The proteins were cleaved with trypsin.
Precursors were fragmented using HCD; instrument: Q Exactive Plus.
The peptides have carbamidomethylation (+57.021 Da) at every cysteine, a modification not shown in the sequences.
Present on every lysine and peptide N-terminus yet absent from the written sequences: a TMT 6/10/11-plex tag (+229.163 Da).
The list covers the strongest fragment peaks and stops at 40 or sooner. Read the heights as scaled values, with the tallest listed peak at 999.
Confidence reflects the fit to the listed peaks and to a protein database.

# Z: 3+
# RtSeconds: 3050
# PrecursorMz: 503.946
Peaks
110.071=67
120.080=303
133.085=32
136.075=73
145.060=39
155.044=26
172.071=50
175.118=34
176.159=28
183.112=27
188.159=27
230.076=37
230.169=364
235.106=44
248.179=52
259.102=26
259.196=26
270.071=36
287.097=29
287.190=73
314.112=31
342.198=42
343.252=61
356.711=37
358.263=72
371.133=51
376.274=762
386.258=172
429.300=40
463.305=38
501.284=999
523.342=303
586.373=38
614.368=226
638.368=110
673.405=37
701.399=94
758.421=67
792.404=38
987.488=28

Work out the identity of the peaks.
376.27 → y1
523.34 → y2
638.37 → y3
287.19 → b1
386.26 → b2
501.28 → b3
614.37 → b4
701.40 → b5
758.42 → b6
987.49 → b8
792.40 → y5-NH3
259.20 → a1
358.26 → a2
586.37 → a4
673.41 → a5
145.06 → internal-SG
172.07 → internal-GN
230.08 → internal-ND
259.10 → internal-SGN
287.10 → internal-GND
120.08 → immonium F
230.17 → intact tag

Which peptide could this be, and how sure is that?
{"GVDLSGNDFK": "confident"}

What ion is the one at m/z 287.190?
Ion b1 is the peak at m/z 287.190: the first residue (G), charge 1+.